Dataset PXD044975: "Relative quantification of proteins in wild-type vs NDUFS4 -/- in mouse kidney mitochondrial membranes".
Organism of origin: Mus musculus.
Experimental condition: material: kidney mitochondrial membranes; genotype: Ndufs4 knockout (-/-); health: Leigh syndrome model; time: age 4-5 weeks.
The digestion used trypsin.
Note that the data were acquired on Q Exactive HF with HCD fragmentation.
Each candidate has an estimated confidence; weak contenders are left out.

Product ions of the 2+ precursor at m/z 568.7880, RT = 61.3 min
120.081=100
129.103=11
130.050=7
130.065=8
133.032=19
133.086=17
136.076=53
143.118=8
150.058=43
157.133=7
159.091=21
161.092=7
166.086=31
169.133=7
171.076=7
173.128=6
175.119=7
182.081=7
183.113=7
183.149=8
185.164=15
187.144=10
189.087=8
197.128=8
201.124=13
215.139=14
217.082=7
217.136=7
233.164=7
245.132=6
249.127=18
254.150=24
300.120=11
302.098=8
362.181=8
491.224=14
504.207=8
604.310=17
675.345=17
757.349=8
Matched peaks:
150.058	y1
249.127	y2
189.087	b2
504.207	b4
171.076	b2-H2O
300.120	b3-H2O
757.349	b7-H2O
161.092	a2
159.091	immonium W
Putative peptide: TSEWIGTLVM 85%
Chemical formula: C51H81N11O16S
Share of listed intensity explained: 21%
Neutral mass: 1135.561 Da
Residues the ladder does not order: T1-S2, E3-W4, I5-L8